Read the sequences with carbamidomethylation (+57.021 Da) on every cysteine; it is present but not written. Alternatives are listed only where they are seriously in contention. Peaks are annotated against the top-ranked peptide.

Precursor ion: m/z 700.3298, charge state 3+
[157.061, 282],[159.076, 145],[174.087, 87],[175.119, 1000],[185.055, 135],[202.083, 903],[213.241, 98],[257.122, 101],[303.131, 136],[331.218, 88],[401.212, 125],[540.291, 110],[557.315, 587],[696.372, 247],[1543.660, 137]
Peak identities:
- 175.12: y1
- 331.22: y2
- 557.32: y4
- 202.08: b2
- 303.13: b3
- 540.29: y4-NH3
- 185.06: b2-NH3
- 174.09: a2
- 159.08: internal-TG
- 696.37: internal-PDRLVD
Possible sequences: {"SNTGEGGEDPDRLVDPERR": 0.90}
Calculated mass: 2097.9675 Da | Bonds covered: 5 of 18 | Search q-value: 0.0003

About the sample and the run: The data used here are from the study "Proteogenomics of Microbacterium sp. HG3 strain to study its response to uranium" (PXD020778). Sample: Microbacterium sp. Recorded for this sample: strain: HG3. Proteins were cut into peptides with trypsin. For these measurements the instrument was Q Exactive HF.